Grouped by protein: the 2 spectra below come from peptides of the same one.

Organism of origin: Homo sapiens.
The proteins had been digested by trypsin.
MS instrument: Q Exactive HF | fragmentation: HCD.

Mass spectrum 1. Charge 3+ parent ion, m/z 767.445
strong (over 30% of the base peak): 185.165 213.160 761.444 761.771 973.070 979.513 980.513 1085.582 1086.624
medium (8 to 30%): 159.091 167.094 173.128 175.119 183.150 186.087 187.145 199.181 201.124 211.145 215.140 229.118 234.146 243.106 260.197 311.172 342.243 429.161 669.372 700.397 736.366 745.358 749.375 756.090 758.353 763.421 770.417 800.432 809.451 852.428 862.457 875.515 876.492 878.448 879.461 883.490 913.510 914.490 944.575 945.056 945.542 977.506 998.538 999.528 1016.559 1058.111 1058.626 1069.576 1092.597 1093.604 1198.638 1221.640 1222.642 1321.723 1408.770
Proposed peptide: QGGLGPIRIPLLSDLTH(cam)QISK
Estimated confidence: fairly high
Interpreted peaks: 761.771 prec-NH3+++, 980.513 y8-H2O, 761.444 y13++, 973.070 y17++, 1086.624 y20++, 875.515 b9-NH3, 234.146 y2, 998.538 y8, 770.417 y6, 913.510 b17++, 669.372 y5, 1198.638 y10, 186.087 b2, 883.490 y7, 243.106 b3, 1058.111 y19++, 1408.770 y12, 700.397 b14-H2O++

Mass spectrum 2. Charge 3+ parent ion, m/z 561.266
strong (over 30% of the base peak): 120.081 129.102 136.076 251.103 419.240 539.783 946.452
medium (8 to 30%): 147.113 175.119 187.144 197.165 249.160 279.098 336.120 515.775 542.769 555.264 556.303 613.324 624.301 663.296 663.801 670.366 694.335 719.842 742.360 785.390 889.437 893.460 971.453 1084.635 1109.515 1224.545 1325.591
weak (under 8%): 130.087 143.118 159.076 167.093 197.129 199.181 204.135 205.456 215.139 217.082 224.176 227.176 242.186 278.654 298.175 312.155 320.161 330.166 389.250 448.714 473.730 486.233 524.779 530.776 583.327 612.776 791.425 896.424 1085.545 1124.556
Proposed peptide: DYGVYLE(cam)DSGHTLR
Estimated confidence: fairly high
Interpreted peaks: 136.076 imm(Y), 251.103 a2, 175.119 y1, 971.453 y8, 785.390 y7, 336.120 b3, 555.264 prec-H2O+++, 279.098 b2, 670.366 y6, 624.301 y10++, 542.769 y9++, 320.161 int YGV, 389.250 y3, 486.233 y8++, 583.327 y5

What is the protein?
Peroxiredoxin-4 (PRDX4, Q13162).

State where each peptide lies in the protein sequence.
QGGLGPIRIPLLSDLTHQISK (166-186), DYGVYLEDSGHTLR (187-200).

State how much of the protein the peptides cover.
35 out of 271 residues (13%).